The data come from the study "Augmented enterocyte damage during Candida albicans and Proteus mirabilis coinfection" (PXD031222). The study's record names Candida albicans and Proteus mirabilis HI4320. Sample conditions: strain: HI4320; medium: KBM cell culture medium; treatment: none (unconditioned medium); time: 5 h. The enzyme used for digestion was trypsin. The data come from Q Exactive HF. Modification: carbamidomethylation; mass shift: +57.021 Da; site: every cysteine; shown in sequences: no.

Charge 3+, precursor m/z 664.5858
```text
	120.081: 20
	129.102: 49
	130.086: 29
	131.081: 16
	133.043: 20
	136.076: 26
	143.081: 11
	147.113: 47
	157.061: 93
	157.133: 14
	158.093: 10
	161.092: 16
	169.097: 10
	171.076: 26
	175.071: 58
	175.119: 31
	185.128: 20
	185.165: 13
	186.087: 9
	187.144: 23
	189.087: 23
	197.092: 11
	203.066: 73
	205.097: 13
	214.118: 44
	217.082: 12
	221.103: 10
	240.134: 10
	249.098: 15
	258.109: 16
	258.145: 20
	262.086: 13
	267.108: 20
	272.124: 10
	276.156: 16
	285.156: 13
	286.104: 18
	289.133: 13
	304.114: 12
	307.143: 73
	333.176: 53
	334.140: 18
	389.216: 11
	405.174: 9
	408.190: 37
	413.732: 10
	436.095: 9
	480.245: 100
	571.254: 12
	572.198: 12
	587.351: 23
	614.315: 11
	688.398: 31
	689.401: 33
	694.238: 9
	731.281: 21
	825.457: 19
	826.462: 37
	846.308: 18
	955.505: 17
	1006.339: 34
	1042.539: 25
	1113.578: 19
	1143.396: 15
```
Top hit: SDTSTLDEHCDCYTCK
Reliability: 99%
Modifications: only the fixed ones | Bonds covered: 11 of 15 | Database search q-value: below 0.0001 | From protein: Queuine tRNA-ribosyltransferase (tgt, B4EU13) | Protein's organism: Proteus mirabilis | Precursor neutral mass: 1990.736 Da
Interpreted peaks:
```text
	120.081: 20 = ?
	129.102: 49 = y1-H2O
	130.086: 29 = y1-NH3
	131.081: 16 = ?
	133.043: 20 = Imm-C(cam)
	136.076: 26 = Imm-Y
	143.081: 11 = ?
	147.113: 47 = y1
	157.061: 93 = ?
	157.133: 14 = ?
	158.093: 10 = ?
	161.092: 16 = ?
	169.097: 10 = ?
	171.076: 26 = ?
	175.071: 58 = a2
	175.119: 31 = ?
	185.128: 20 = ?
	185.165: 13 = ?
	186.087: 9 = ?
	187.144: 23 = ?
	189.087: 23 = ?
	197.092: 11 = ?
	203.066: 73 = b2
	205.097: 13 = ?
	214.118: 44 = ?
	217.082: 12 = ?
	221.103: 10 = ?
	240.134: 10 = ?
	249.098: 15 = ?
	258.109: 16 = ?
	258.145: 20 = ?
	262.086: 13 = ?
	267.108: 20 = ?
	272.124: 10 = ?
	276.156: 16 = ?
	285.156: 13 = ?
	286.104: 18 = b3-H2O
	289.133: 13 = y2-H2O
	304.114: 12 = b3
	307.143: 73 = y2
	333.176: 53 = ?
	334.140: 18 = ?
	389.216: 11 = ?
	405.174: 9 = ?
	408.190: 37 = y3
	413.732: 10 = ?
	436.095: 9 = int CDC
	480.245: 100 = ?
	571.254: 12 = y4
	572.198: 12 = y8++
	587.351: 23 = ?
	614.315: 11 = ?
	688.398: 31 = ?
	689.401: 33 = ?
	694.238: 9 = y10++
	731.281: 21 = y5
	825.457: 19 = ?
	826.462: 37 = ?
	846.308: 18 = y6
	955.505: 17 = ?
	1006.339: 34 = y7
	1042.539: 25 = ?
	1113.578: 19 = ?
	1143.396: 15 = y8
```
Probably mixed in: VNASEHTGLLER (2+), giving y1 at 175.119, b2 at 214.118, b3 at 285.156, y5 at 587.351, y6 at 688.398, y7 at 825.457